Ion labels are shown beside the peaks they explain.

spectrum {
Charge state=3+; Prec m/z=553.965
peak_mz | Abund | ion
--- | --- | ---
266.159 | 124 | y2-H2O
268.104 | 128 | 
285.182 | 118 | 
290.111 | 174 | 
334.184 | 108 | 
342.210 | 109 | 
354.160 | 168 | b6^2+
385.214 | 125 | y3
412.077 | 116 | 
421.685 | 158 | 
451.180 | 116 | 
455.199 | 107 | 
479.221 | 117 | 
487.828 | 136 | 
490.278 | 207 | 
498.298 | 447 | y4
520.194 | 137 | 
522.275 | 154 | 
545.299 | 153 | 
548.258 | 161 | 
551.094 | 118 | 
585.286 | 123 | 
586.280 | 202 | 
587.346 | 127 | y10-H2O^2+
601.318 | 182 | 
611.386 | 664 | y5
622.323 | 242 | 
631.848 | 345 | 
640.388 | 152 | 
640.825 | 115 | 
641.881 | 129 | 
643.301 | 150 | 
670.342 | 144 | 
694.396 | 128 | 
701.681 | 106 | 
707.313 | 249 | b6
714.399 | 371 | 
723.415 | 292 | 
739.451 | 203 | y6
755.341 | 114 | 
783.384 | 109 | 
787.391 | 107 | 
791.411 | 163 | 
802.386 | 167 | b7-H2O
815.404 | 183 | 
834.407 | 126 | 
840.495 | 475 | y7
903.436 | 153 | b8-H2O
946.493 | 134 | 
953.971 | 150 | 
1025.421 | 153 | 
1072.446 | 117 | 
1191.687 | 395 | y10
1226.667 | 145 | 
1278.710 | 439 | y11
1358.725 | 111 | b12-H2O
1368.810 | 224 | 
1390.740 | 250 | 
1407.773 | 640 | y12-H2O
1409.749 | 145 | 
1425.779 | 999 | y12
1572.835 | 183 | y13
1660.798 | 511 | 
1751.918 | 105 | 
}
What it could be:
- SFFSHTLTQILTHK [0.99]
Formula: C77H118N20O21; Intensity explained: 42%; Bonds covered: 10 of 13; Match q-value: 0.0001; Protein match: Fanconi anemia group A protein homolog (Fanca, Q9JL70); Residues: 314-327; Observed mass: 1658.873 Da

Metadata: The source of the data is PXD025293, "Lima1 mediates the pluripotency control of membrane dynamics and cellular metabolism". The specimen is from Mus musculus. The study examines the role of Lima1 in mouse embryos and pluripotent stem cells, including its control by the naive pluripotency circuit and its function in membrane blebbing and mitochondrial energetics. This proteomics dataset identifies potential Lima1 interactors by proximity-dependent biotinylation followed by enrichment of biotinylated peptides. Proteins were proteolysed with trypsin. Note that the instrument was timsTOF Pro. Multiply charged fragments may be listed at their singly charged m/z, since the data were charge-deconvoluted.